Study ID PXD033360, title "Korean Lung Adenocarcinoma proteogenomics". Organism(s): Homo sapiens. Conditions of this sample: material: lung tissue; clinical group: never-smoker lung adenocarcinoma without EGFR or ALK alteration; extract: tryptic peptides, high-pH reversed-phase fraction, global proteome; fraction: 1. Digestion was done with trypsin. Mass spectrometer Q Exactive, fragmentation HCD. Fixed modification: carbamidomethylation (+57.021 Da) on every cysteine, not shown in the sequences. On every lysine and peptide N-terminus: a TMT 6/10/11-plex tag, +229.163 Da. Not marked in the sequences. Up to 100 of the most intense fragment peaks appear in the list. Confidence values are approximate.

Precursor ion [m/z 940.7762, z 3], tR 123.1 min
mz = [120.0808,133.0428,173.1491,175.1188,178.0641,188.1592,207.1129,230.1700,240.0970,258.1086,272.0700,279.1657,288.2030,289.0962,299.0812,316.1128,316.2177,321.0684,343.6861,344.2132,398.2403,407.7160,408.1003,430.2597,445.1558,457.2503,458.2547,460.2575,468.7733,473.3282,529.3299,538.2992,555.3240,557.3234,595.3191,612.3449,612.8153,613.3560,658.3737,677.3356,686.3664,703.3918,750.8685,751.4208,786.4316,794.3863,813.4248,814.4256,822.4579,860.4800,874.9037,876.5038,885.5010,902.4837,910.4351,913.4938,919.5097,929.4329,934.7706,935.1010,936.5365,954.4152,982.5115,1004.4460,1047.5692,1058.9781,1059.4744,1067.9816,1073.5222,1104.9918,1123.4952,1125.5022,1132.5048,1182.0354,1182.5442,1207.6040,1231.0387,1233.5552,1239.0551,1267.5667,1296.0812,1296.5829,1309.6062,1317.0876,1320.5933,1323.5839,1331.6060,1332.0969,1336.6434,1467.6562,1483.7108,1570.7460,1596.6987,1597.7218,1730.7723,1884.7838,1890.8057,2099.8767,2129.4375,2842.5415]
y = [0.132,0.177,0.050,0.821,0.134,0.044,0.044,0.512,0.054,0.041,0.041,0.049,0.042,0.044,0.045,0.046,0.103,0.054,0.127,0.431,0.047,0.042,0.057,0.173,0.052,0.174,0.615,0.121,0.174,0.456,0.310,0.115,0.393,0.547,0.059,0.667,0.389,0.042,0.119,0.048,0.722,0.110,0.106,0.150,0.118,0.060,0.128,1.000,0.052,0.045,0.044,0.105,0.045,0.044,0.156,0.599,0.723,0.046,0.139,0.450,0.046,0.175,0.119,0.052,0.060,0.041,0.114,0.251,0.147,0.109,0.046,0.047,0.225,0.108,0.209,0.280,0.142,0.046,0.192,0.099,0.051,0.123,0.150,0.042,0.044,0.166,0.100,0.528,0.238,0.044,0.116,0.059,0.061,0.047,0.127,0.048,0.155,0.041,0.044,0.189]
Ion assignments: 175.1188: y1 | 288.2030: y2 | 555.3240: y5 | 612.3449: y6 | 936.5365: y9 | 468.7733: y9++ | 612.8153: y11++ | 677.3356: y12++ | 750.8685: y13++ | 794.3863: y14++ | 954.4152: y16++ | 1067.9816: y18++ | 1132.5048: y19++ | 1239.0551: y21++ | 344.2132: b1 | 458.2547: b2 | 557.3234: b3 | 686.3664: b4 | 814.4256: b5 | 913.4938: b6 | 1073.5222: b7 | 1233.5552: b8 | 1320.5933: b9 | 1467.6562: b10 | 1596.6987: b11 | 1884.7838: b13 | 1104.9918: b16++ | 1182.0354: b18++ | 538.2992: y5-NH3 | 595.3191: y6-NH3 | 751.4208: y7-NH3 | 822.4579: y8-NH3 | 919.5097: y9-NH3 | 460.2575: y9-NH3++ | 1047.5692: y10-NH3 | 1207.6040: y11-NH3 | 1336.6434: y12-NH3 | 1483.7108: y13-NH3 | 1570.7460: y14-NH3 | 1730.7723: y15-NH3 | 1890.8057: y16-NH3 | 1058.9781: y18-H2O++ | 1059.4744: y18-NH3++ | 1123.4952: y19-H2O++ | 316.2177: a1 | 430.2597: a2 | 529.3299: a3 | 658.3737: a4 | 786.4316: a5 | 885.5010: a6 | 934.7706: precursor-H2O+++ | 935.1010: precursor-NH3+++ | 240.0970: internal-EQ-H2O | 258.1086: internal-EQ | 289.0962: internal-CQ | 321.0684: internal-CC | 408.1003: internal-CCS | 120.0808: imm F | 133.0428: imm C(cam) | 230.1700: whole tag | 1182.5442: b18++ 13C
Possible peptides:
#1 NNVEQVCCSFECQPARGPP(ox)GLR	70%
#2 another sequence or form	30%
Observed mass: 2819.307 Da